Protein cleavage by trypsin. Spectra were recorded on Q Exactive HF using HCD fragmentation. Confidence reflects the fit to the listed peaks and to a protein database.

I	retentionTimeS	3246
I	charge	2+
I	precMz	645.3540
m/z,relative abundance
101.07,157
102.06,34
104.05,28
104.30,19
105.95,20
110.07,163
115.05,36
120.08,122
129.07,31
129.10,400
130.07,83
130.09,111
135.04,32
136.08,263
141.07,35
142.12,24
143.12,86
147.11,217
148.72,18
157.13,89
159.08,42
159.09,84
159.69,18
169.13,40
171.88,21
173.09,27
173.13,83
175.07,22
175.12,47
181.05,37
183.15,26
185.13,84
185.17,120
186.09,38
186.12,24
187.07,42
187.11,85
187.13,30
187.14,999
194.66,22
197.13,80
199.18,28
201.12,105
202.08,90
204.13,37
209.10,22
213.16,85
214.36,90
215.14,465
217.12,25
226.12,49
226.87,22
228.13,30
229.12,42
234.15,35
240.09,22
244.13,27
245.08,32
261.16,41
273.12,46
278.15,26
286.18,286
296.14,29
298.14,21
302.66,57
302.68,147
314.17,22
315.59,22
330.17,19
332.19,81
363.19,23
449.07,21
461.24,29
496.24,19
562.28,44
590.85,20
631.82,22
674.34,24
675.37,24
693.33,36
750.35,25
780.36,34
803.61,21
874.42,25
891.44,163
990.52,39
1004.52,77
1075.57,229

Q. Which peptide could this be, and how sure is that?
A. TIALSEITEANK
Estimated confidence: confident, 99%

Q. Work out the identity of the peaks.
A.
- 147.11: y1
- 261.16: y2
- 332.19: y3
- 461.24: y4
- 562.28: y5
- 675.37: y6
- 891.44: y8
- 1004.52: y9
- 1075.57: y10
- 215.14: b2
- 286.18: b3
- 129.10: y1-H2O
- 130.09: y1-NH3
- 244.13: y2-NH3
- 874.42: y8-NH3
- 197.13: b2-H2O
- 187.14: a2
- 157.13: int. IA-CO
- 173.13: int. LS-CO
- 185.13: int. IA
- 186.09: int. AN
- 201.12: int. LS
- 330.17: int. LSE
- 102.06: imm E

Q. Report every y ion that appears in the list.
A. y1, y2, y3, y4, y5, y6, y8, y9 and y10.

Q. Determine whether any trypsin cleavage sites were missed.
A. Count: 0.

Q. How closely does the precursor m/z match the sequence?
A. Against the calculated m/z of 645.3510, the error is +4.6 ppm.